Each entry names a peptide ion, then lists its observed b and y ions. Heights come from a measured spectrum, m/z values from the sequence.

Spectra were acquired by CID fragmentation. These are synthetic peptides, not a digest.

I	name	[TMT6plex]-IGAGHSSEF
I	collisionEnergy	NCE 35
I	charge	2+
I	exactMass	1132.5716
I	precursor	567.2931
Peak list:
| 295.13 | 2 | = y2;
| 333.20 | 18 | = b5²⁺;
| 343.25 | 3 | = b1;
| 367.66 | 8 | = y7²⁺;
| 376.72 | 31 | = b6²⁺;
| 382.16 | 2 | = y3;
| 400.28 | 1 | = b2;
| 420.23 | 13 | = b7²⁺;
| 469.19 | 5 | = y4;
| 471.31 | 8 | = b3;
| 484.75 | 100 | = b8²⁺;
| 528.33 | 12 | = b4;
| 606.25 | 2 | = y5;
| 663.27 | 1 | = y6;
| 665.39 | 24 | = b5;
| 734.31 | 1 | = y7;
| 752.43 | 11 | = b6;
| 791.33 | 2 | = y8;
| 839.46 | 4 | = b7

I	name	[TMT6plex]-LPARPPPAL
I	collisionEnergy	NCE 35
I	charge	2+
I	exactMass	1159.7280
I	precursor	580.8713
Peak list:
| 300.19 | 3 | = y3;
| 325.70 | 4 | = y6²⁺;
| 334.23 | 3 | = b4²⁺;
| 343.25 | 39 | = b1;
| 397.24 | 11 | = y4;
| 431.28 | 1 | = b6²⁺;
| 440.31 | 1 | = b2;
| 479.81 | 6 | = b7²⁺;
| 494.30 | 31 | = y5;
| 511.34 | 3 | = b3;
| 515.32 | 14 | = b8²⁺;
| 650.40 | 18 | = y6;
| 667.45 | 17 | = b4;
| 721.44 | 1 | = y7;
| 818.49 | 100 | = y8

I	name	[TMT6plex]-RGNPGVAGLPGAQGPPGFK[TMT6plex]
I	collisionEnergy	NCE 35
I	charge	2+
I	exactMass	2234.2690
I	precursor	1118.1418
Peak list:
| 376.28 | 17 | = y1;
| 386.27 | 1 | = b1;
| 523.34 | 5 | = y2;
| 557.34 | 10 | = b3;
| 574.84 | 3 | = b10²⁺;
| 580.37 | 4 | = y3;
| 592.83 | 1 | = y10²⁺;
| 603.35 | 1 | = b11²⁺;
| 638.87 | 3 | = b12²⁺;
| 649.38 | 3 | = y11²⁺;
| 654.39 | 1 | = b4;
| 677.42 | 19 | = y4;
| 702.90 | 1 | = b13²⁺;
| 711.41 | 3 | = b5;
| 731.41 | 4 | = b14²⁺;
| 762.94 | 4 | = y14²⁺;
| 774.47 | 31 | = y5;
| 779.94 | 3 | = b15²⁺;
| 791.45 | 1 | = y15²⁺;
| 810.48 | 14 | = b6;
| 831.49 | 36 | = y6;
| 856.97 | 6 | = b17²⁺;
| 881.52 | 10 | = b7;
| 925.51 | 5 | = y18²⁺;
| 930.51 | 5 | = b18²⁺;
| 938.54 | 10 | = b8;
| 959.55 | 12 | = y7;
| 1030.59 | 21 | = y8;
| 1051.62 | 82 | = b9;
| 1087.61 | 27 | = y9;
| 1148.67 | 3 | = b10;
| 1184.66 | 100 | = y10;
| 1205.70 | 8 | = b11;
| 1276.73 | 12 | = b12;
| 1297.75 | 9 | = y11;
| 1354.77 | 22 | = y12;
| 1404.79 | 31 | = b13;
| 1425.81 | 19 | = y13;
| 1461.81 | 31 | = b14;
| 1524.87 | 4 | = y14;
| 1558.87 | 4 | = b15;
| 1581.90 | 3 | = y15;
| 1678.95 | 19 | = y16;
| 1712.94 | 4 | = b17;
| 1792.99 | 3 | = y17;
| 1850.01 | 5 | = y18;
| 1860.01 | 14 | = b18

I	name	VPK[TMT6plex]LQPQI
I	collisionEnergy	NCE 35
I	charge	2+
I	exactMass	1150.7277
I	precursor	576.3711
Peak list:
| 260.16 | 2 | = y2;
| 357.21 | 56 | = y3;
| 398.27 | 3 | = b5²⁺;
| 446.79 | 2 | = b6²⁺;
| 485.27 | 2 | = y4;
| 510.82 | 19 | = b7²⁺;
| 526.84 | 8 | = y7²⁺;
| 554.39 | 9 | = b3;
| 667.47 | 8 | = b4;
| 795.53 | 100 | = b5

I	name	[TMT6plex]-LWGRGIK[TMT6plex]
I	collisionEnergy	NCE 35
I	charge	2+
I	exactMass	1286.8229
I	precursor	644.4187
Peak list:
| 343.25 | 70 | = b1;
| 351.74 | 1 | = y4²⁺;
| 371.73 | 3 | = b4²⁺;
| 376.28 | 89 | = y1;
| 380.26 | 3 | = y5²⁺;
| 400.24 | 11 | = b5²⁺;
| 456.78 | 13 | = b6²⁺;
| 473.30 | 39 | = y6²⁺;
| 489.36 | 18 | = y2;
| 529.33 | 40 | = b2;
| 546.38 | 100 | = y3;
| 586.36 | 17 | = b3;
| 702.48 | 5 | = y4;
| 742.46 | 68 | = b4;
| 759.50 | 32 | = y5;
| 799.48 | 12 | = b5;
| 912.56 | 44 | = b6;
| 945.58 | 75 | = y6

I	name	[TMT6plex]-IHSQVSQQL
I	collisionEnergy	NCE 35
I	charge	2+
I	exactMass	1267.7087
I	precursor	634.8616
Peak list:
| 260.16 | 11 | = y2;
| 343.25 | 4 | = b1;
| 348.21 | 7 | = b4²⁺;
| 388.22 | 3 | = y3;
| 397.74 | 17 | = b5²⁺;
| 441.26 | 11 | = b6²⁺;
| 475.25 | 10 | = y4;
| 480.31 | 15 | = b2;
| 505.29 | 37 | = b7²⁺;
| 567.35 | 6 | = b3;
| 569.31 | 100 | = b8²⁺;
| 574.32 | 5 | = y5;
| 695.40 | 20 | = b4;
| 702.38 | 2 | = y6;
| 789.41 | 4 | = y7;
| 794.47 | 66 | = b5;
| 881.50 | 19 | = b6;
| 926.47 | 4 | = y8;
| 1009.56 | 32 | = b7

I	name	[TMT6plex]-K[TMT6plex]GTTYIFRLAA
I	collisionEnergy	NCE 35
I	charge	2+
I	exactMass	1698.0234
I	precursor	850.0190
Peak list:
| 430.28 | 5 | = y4;
| 505.31 | 16 | = b5²⁺;
| 556.81 | 2 | = y10²⁺;
| 561.85 | 31 | = b6²⁺;
| 577.35 | 8 | = y5;
| 587.43 | 24 | = b1;
| 635.38 | 20 | = b7²⁺;
| 644.45 | 7 | = b2;
| 690.43 | 19 | = y6;
| 713.43 | 73 | = b8²⁺;
| 745.50 | 7 | = b3;
| 769.98 | 41 | = b9²⁺;
| 805.50 | 100 | = b10²⁺;
| 954.54 | 7 | = y8;
| 1009.61 | 13 | = b5;
| 1055.59 | 5 | = y9;
| 1112.61 | 33 | = y10;
| 1122.69 | 12 | = b6;
| 1269.76 | 7 | = b7

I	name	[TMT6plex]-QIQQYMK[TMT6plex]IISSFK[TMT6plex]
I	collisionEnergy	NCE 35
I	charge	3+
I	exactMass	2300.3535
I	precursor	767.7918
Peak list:
| 349.21 | 1 | = y4²⁺;
| 358.23 | 17 | = b1;
| 376.28 | 25 | = y1;
| 405.75 | 6 | = y5²⁺;
| 462.29 | 2 | = y6²⁺;
| 471.31 | 10 | = b2;
| 523.34 | 24 | = y2;
| 599.37 | 11 | = b3;
| 610.38 | 19 | = y3;
| 640.92 | 33 | = y7²⁺;
| 689.90 | 89 | = b7²⁺;
| 697.41 | 52 | = y4;
| 706.44 | 16 | = y8²⁺;
| 727.43 | 22 | = b4;
| 746.44 | 100 | = b8²⁺;
| 787.97 | 11 | = y9²⁺;
| 802.98 | 32 | = b9²⁺;
| 810.49 | 37 | = y5;
| 846.50 | 28 | = b10²⁺;
| 852.00 | 13 | = y10²⁺;
| 890.02 | 8 | = b11²⁺;
| 890.49 | 15 | = b5;
| 916.03 | 17 | = y11²⁺;
| 923.58 | 18 | = y6;
| 963.55 | 11 | = b12²⁺;
| 972.57 | 27 | = y12²⁺;
| 1021.53 | 12 | = b6;
| 1280.83 | 2 | = y7;
| 1378.79 | 16 | = b7;
| 1491.88 | 1 | = b8;
| 1574.94 | 1 | = y9

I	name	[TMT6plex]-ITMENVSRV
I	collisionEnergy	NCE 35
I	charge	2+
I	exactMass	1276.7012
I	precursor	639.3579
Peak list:
| 343.25 | 29 | = b1;
| 361.22 | 14 | = y3;
| 444.30 | 21 | = b2;
| 574.33 | 57 | = y5;
| 575.34 | 43 | = b3;
| 580.82 | 100 | = b8²⁺;
| 703.37 | 14 | = y6;
| 704.39 | 57 | = b4;
| 818.43 | 43 | = b5;
| 834.41 | 14 | = y7;
| 917.50 | 50 | = b6;
| 935.46 | 79 | = y8;
| 1004.53 | 21 | = b7

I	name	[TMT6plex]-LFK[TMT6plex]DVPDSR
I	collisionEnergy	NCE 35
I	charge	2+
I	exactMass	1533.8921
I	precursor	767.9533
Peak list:
| 262.15 | 41 | = y2;
| 343.25 | 2 | = b1;
| 377.18 | 3 | = y3;
| 474.23 | 5 | = y4;
| 481.81 | 7 | = b4²⁺;
| 490.32 | 1 | = b2;
| 531.34 | 3 | = b5²⁺;
| 573.30 | 70 | = y5;
| 596.83 | 2 | = y8²⁺;
| 637.38 | 8 | = b7²⁺;
| 680.90 | 2 | = b8²⁺;
| 688.33 | 3 | = y6;
| 847.58 | 3 | = b3;
| 962.61 | 100 | = b4;
| 1045.58 | 2 | = y7;
| 1061.68 | 11 | = b5;
| 1192.65 | 3 | = y8;
| 1273.76 | 72 | = b7;
| 1360.79 | 2 | = b8

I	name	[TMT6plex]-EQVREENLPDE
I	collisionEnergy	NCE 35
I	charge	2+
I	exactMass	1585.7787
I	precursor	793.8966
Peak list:
| 263.09 | 1 | = y2;
| 359.21 | 3 | = b1;
| 360.14 | 8 | = y3;
| 436.25 | 2 | = b5²⁺;
| 473.22 | 1 | = y4;
| 487.27 | 5 | = b2;
| 500.77 | 6 | = b6²⁺;
| 557.79 | 17 | = b7²⁺;
| 586.34 | 3 | = b3;
| 587.27 | 1 | = y5;
| 614.79 | 20 | = y10²⁺;
| 662.86 | 4 | = b9²⁺;
| 716.31 | 2 | = y6;
| 720.37 | 100 | = b10²⁺;
| 742.44 | 2 | = b4;
| 871.48 | 1 | = b5;
| 1000.53 | 2 | = b6;
| 1001.45 | 3 | = y8;
| 1100.52 | 2 | = y9;
| 1114.57 | 3 | = b7;
| 1227.65 | 9 | = b8;
| 1228.58 | 9 | = y10